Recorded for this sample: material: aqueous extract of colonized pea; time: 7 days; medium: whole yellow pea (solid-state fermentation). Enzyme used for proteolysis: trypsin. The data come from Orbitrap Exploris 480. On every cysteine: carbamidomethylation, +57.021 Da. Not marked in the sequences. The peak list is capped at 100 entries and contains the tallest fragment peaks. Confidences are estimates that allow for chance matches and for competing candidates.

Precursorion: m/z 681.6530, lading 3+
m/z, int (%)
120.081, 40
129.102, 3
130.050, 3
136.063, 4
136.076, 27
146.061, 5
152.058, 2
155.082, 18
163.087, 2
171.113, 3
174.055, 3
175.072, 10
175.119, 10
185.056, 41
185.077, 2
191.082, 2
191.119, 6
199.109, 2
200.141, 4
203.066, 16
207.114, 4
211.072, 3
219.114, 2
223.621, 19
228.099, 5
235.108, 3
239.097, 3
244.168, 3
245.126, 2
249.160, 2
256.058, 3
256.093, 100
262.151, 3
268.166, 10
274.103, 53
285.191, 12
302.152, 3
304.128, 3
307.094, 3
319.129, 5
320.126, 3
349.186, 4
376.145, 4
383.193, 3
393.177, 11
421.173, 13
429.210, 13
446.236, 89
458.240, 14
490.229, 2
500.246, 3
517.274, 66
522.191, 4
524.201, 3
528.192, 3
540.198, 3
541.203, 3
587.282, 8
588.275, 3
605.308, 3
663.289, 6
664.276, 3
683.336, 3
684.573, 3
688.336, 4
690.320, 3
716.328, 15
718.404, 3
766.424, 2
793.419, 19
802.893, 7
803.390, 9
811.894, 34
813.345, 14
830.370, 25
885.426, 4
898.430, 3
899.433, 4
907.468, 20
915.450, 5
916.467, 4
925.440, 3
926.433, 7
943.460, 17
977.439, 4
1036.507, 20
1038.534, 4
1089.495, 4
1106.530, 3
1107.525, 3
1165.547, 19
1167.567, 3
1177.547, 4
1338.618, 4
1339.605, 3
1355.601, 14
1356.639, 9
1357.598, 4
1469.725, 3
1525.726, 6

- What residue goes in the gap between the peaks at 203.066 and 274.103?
  The gap amounts to 71.037; the matching residue is alanine (A) at residue mass 71.037.

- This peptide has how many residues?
  It has 18 residues.

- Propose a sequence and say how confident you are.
  DSAFPGLW[+3.9949]EENIYAPSSR
Assignment confidence: 0.90

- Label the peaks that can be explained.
  120.081 imm(F); 136.076 imm(Y); 155.082 int PG; 171.113 int GL; 175.072 a2; 175.119 y1; 185.056 b2-H2O; 191.119 int AF-CO; 203.066 b2; 207.114 int YA-CO; 219.114 int AF; 223.621 y4++; 235.108 int YA; 245.126 y2-NH3; 256.093 b3-H2O; 262.151 y2; 268.166 int PGL; 274.103 b3; 302.152 int FPG; 320.126 int W[+3.9949]E; 349.186 y3; 393.177 a4; 421.173 b4; 429.210 y4-NH3; 446.236 y4; 458.240 int PGLW[+3.9949]; 490.229 int GLW[+3.9949]E; 500.246 y5-NH3; 517.274 y5; 587.282 int PGLW[+3.9949]E; 688.336 b7; 716.328 int PGLW[+3.9949]EE; 793.419 y7; 802.893 y14-H2O++; 803.390 y14-NH3++; 811.894 y14++; 885.426 y15++; 907.468 y8; 1036.507 y9; 1165.547 y10; 1525.726 y13

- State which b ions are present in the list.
  b2, b3, b4 and b7.

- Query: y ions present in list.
  y1, y2, y3, y4, y5, y7, y8, y9, y10, y13, y14 and y15.

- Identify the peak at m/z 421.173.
  m/z 421.173 corresponds to b4, i.e. the first 4 residues (DSAF), charge 1+.

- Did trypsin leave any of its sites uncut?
  The peptide contains none.